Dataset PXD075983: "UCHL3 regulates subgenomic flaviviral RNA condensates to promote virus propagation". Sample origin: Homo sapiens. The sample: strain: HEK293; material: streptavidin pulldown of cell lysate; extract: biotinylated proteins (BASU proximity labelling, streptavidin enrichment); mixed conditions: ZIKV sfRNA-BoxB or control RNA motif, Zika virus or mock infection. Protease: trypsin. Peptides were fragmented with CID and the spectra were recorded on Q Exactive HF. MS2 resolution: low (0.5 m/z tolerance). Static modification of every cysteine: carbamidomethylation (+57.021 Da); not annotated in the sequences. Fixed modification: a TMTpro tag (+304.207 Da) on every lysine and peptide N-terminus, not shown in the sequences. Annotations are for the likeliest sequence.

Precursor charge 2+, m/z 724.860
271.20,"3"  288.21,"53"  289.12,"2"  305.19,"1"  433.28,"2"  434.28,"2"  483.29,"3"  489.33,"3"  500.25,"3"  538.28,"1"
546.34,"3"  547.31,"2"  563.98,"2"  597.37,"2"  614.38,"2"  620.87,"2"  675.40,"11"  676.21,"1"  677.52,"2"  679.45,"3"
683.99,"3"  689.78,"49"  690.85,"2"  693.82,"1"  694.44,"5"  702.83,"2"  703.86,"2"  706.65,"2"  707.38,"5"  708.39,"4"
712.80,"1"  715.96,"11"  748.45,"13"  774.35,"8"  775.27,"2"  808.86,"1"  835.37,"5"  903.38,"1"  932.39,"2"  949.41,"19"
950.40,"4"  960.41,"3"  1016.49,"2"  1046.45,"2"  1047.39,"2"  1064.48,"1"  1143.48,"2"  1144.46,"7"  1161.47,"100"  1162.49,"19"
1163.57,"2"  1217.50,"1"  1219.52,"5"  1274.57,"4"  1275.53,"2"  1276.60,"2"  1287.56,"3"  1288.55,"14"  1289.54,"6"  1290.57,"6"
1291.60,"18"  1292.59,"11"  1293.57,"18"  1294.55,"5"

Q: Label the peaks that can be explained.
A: 288.21 is y2 +LR, 500.25 is y4 +PD, 614.38 is y5 +N, 774.35 is y6 +C, 960.41 is y8 +GE, 1047.39 is y9 +S, 489.33 is b2 +PS, 546.34 is b3 +G, 675.40 is b4 +E, 835.37 is b5 +C, 949.41 is b6 +N, 1046.45 is b7 +P, 1161.47 is b8 +D, 1274.57 is b9 +L, 271.20 is y2-NH3, 483.29 is y4-NH3, 1143.48 is b8-H2O, 1144.46 is b8-NH3, 715.96 is prec-H2O++, 676.21 is b4 iso1, 775.27 is y6 iso1, 950.40 is b6 iso1, 1162.49 is b8 iso1, 1275.53 is b9 iso1

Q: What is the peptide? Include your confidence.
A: PSGECNPDLR [99%]

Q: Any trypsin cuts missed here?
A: Count: 0.